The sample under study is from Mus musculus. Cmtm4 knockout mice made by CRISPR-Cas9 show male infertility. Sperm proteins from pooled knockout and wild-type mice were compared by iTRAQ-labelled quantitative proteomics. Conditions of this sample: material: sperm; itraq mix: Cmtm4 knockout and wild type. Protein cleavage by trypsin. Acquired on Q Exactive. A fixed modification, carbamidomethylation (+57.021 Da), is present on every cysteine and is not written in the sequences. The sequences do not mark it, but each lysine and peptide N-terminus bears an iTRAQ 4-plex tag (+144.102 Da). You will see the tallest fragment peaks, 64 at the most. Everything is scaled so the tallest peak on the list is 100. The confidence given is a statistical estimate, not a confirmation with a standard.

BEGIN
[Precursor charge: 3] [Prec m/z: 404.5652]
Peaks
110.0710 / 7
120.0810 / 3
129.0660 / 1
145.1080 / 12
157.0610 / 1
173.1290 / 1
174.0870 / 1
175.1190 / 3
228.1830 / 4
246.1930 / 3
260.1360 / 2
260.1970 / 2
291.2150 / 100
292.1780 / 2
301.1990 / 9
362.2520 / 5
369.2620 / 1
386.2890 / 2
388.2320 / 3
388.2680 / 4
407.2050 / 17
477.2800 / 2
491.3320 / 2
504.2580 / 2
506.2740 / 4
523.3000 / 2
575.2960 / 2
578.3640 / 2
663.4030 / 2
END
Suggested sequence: FDVQSSLK
Confidence: high, 99%
Error: -5.2 ppm | Share of listed intensity explained: 71% | Source protein: Tripeptidyl-peptidase 2 (Tpp2, Q64514) | Observed mass: 1210.674 Da | Order not fixed by the main ion series: S6-L7
Annotation:
ion	m/z
imm F	120.0810
tag ion	145.1080
y1	291.2150
b1	292.1780
y2-H2O	386.2890
b2	407.2050
y3	491.3320
b3	506.2740
y4	578.3640